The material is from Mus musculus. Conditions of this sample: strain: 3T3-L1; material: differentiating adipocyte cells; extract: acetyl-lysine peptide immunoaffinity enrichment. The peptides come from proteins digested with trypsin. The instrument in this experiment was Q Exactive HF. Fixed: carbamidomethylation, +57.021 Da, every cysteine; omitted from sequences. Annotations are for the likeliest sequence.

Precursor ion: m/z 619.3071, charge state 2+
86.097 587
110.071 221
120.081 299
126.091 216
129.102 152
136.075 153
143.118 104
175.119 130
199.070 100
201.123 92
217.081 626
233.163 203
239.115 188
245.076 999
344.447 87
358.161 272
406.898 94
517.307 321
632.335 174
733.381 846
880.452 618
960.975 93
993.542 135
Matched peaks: 175.12: y1+, 517.31: y4+, 632.34: y5+, 733.38: y6+, 880.45: y7+, 993.54: y8+, 245.08: b2+, 358.16: b3+, 217.08: a2+, 86.10: immonium L/I, 120.08: immonium F, 126.09: immonium K(ac)-NH3, 143.12: immonium K(ac)
Candidate sequences:
* DELFTDTK[Acetyl]AR 99%
Mods: acetylation on K8
Formula: C53H84N14O20
Calculated monoisotopic mass: 1236.5986 Da
Explained intensity: 79%
Bond coverage: 6 of 9
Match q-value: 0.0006
Precursor neutral mass: 1236.600 Da